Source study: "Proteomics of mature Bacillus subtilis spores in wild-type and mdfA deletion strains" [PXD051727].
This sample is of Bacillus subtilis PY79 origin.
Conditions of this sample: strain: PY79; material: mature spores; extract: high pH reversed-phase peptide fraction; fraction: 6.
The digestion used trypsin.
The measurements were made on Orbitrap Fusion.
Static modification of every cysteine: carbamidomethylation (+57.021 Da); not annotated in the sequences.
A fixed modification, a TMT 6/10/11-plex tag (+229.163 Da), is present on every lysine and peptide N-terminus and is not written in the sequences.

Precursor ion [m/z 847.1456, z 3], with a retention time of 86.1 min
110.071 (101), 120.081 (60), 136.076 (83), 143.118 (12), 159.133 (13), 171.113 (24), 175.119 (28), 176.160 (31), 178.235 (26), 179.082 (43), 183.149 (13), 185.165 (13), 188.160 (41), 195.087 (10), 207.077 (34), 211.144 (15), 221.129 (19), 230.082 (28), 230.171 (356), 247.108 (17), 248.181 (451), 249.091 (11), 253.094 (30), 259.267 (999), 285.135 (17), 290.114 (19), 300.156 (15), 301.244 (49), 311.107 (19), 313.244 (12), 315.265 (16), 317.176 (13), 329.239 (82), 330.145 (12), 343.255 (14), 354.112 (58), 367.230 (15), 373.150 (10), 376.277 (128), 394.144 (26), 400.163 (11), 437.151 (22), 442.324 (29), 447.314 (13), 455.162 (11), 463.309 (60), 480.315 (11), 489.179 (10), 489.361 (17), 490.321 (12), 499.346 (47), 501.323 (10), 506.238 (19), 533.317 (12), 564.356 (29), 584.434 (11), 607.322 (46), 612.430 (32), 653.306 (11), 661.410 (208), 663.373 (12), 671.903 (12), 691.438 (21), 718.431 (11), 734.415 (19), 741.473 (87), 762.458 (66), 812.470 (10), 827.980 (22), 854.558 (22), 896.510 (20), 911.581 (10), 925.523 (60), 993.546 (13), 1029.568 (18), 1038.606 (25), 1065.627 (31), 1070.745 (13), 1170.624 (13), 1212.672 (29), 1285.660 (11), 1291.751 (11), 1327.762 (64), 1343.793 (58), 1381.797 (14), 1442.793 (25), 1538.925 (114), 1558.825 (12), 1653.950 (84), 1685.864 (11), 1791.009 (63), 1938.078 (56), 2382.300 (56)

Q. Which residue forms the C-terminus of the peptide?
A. Arginine (R).

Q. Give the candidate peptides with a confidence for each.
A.
#1 VIGLEIGADDYVTKPFSTR: 0.99

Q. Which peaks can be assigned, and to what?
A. 120.081 [Imm-F], 136.076 [Imm-Y], 175.119 [y1], 230.171 [whole tag], 301.244 [a1], 329.239 [b1], 442.324 [b2], 499.346 [b3], 533.317 [y7^2], 584.434 [a4], 607.322 [y5], 612.430 [b4], 741.473 [b5], 854.558 [b6], 911.581 [b7], 1065.627 [y7], 1212.672 [b10], 1327.762 [y9], 1442.793 [y10], 1685.864 [y13]

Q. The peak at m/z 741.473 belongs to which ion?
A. m/z 741.473 represents b5, namely the first 5 residues (VIGLE), charge 1+.

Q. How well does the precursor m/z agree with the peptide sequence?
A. By calculation the m/z is 847.1439, which means an error of +2.0 ppm.